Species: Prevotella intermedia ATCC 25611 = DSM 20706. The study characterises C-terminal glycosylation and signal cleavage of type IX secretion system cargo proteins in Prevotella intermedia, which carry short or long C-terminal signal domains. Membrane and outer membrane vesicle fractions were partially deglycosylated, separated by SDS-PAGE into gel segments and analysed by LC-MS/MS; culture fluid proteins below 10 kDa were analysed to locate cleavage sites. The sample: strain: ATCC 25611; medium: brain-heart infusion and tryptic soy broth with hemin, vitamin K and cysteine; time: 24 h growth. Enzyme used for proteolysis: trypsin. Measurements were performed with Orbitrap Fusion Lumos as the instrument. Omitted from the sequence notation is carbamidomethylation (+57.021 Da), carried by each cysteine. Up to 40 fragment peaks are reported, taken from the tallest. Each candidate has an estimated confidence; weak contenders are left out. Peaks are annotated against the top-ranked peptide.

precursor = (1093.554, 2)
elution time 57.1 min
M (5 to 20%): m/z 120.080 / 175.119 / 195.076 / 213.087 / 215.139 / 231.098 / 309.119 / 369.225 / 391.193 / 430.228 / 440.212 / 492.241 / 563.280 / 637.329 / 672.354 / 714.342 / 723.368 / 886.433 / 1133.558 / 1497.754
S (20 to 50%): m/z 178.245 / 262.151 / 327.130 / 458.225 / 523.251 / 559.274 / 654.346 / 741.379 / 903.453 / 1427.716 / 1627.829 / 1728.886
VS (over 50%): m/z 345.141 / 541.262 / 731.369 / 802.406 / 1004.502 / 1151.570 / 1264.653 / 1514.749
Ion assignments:
m/z 175.119: y(1)
m/z 262.151: y(2)
m/z 391.193: y(3)
m/z 492.241: y(4)
m/z 563.280: y(5)
m/z 731.369: y(7)
m/z 802.406: y(8)
m/z 903.453: y(9)
m/z 1004.502: y(10)
m/z 1151.570: y(11)
m/z 1264.653: y(12)
m/z 1427.716: y(13)
m/z 1514.749: y(14)
m/z 1627.829: y(15)
m/z 1728.886: y(16)
m/z 231.098: b(2)
m/z 345.141: b(3)
m/z 458.225: b(4)
m/z 559.274: b(5)
m/z 672.354: b(6)
m/z 714.342: y(7)-17
m/z 886.433: y(9)-17
m/z 1133.558: y(11)-18
m/z 213.087: b(2)-18
m/z 327.130: b(3)-18
m/z 440.212: b(4)-18
m/z 541.262: b(5)-18
m/z 654.346: b(6)-18
m/z 741.379: b(7)-18
m/z 430.228: a(4)
m/z 215.139: int IT
m/z 120.080: Imm-F
Candidate: [Acetyl]-TSNITLSYLFTTAPAATESR
Conf.: probable, 85%
PTMs: acetylation on the N-terminus
Formula: C96H152N24O34
Calculated mass: 2185.0903 Da
Explained intensity: 91%
Bonds covered: 17 of 19
Neutral mass: 2185.093 Da